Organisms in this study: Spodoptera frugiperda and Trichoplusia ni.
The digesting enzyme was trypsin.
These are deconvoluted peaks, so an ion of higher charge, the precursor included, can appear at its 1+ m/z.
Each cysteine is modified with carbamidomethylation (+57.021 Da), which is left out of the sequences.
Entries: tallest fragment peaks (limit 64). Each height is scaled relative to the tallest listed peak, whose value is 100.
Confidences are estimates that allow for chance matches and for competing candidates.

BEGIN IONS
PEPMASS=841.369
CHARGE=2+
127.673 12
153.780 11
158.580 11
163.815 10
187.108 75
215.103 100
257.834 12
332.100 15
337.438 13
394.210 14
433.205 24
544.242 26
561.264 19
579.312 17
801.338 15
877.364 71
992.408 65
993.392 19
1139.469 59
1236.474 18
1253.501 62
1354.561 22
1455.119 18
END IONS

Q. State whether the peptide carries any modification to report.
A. None to report.

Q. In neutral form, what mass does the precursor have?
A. With 1.00728 as the proton mass, (m/z − 1.00728) × 2 = 1680.723 Da.

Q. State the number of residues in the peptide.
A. The peptide is 15 residues long.

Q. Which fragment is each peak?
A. 433.205 y4; 561.264 y5 +Q; 877.364 y8 +SND; 992.408 y9 +D; 1139.469 y10 +F; 1253.501 y11 +N; 1354.561 y12 +T; 215.103 b2 +DV; 544.242 y5-NH3; 1236.474 y11-NH3; 187.108 a2

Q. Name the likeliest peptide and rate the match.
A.
#1 DVLTNFDSNDQGNDK [confident]

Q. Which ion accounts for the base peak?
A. m/z 215.103 is labelled b2, which refers to the first 2 residues (DV), charge 1+.

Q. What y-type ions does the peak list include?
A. y4, y5, y8, y9, y10, y11 and y12.

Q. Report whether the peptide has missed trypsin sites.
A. It has none.

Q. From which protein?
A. RING-type E3 ubiquitin transferase (LOC113504135, A0A7E5WMW4, Trichoplusia ni), residues 163 to 177.